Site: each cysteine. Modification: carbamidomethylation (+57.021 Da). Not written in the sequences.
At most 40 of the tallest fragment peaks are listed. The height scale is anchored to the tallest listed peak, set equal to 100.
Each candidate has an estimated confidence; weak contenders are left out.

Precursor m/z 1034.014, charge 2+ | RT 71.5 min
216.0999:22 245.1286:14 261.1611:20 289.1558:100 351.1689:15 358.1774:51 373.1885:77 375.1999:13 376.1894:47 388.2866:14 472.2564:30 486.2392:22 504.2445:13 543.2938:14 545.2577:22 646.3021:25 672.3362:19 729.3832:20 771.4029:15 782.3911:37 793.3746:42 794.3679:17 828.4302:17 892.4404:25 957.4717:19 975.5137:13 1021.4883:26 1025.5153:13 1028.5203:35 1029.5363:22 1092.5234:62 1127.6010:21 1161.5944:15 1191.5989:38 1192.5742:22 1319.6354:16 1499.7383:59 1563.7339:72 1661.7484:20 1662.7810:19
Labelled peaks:
289.16,b2
373.19,internal QPF
1092.52,y10
358.18,b3-H2O
376.19,b3
793.37,y7
1191.60,y11
782.39,y14++
1028.52,b9-H2O
472.26,internal PFQV
1021.49,y9
892.44,y8
646.30,y6
486.24,b4-H2O
545.26,y5
216.10,internal SQ
261.16,a2
672.34,internal PFQVAE
957.47,b8-H2O
1319.64,y12
351.17,y3
543.29,internal PFQVA
245.13,internal PF
975.51,b8
504.24,b4
1025.52,precursor-NH3++
Call: [+27.9949]-FLSQPFQVAEVFTGHM[+15.9949]GK
Confidence in the match: 85%
Elemental formula: C95H139N23O27S | Calculated monoisotopic mass: 2065.9931 Da | Cleavages seen: 12 of 17 | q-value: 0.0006 | Source protein: ATP synthase F(1) complex subunit beta, mitochondrial (ATP5F1B, P06576) | Position in protein: 463-480 | Species: Homo sapiens | Order not shown by the fragments: F1-L2, P5-F6, G14-H15, M16-K18

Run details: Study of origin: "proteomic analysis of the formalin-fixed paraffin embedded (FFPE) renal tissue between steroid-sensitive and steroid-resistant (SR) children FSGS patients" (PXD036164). The sample comes from Homo sapiens. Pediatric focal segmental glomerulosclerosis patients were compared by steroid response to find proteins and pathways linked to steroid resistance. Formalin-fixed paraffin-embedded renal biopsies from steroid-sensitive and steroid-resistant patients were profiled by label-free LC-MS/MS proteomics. Conditions of this sample: material: kidney biopsy, formalin-fixed paraffin-embedded; clinical group: focal segmental glomerulosclerosis (children). The proteins underwent trypsin digestion. How were the spectra acquired? On Q Exactive HF, using HCD.